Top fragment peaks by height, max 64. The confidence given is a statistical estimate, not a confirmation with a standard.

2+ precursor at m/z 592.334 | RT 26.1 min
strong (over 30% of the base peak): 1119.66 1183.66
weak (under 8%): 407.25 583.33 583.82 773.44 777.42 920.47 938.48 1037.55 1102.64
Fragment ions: 777.42 [y7]; 407.25 [b3 +RIH]; 938.48 [b8]; 1037.55 [b9 +V]; 773.44 [b7-H2O]; 920.47 [b8-H2O]; 583.33 [p-H2O++]; 583.82 [p-NH3++]; 1183.66 [p]
Candidate sequences: {"RIHPVSTM[Oxidation]VK": 0.90}
Modified residues: oxidation on M8 | Molecular formula: C51H90N16O14S | Monoisotopic mass: 1182.6543 Da | Intensity explained: 76% | Cleavages seen: 3 of 9 | Precursor neutral mass: 1182.653 Da | Order not fixed by the main ion series: R1-H3, P4-M8

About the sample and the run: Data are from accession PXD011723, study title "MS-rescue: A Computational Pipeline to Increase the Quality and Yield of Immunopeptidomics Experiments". Sample species: Homo sapiens. Detergent lysis, W6/32 anti-HLA class I immunoprecipitation, acid elution, reversed-phase prefractionation pooled into two fractions (odd/even), nano-UPLC-MS/MS on Orbitrap Fusion Lumos, unspecific cleavage, label-free. Conditions of this sample: strain: Jurkat; material: cells; health: T-cell acute lymphoblastic leukemia; treatment: lysis with sodium deoxycholate; dose: 0.25% (w/v); extract: HLA class I immunoprecipitation (W6/32); fraction: pooled even fractions. Prep note: protease digestion skipped. Run on Orbitrap Fusion Lumos.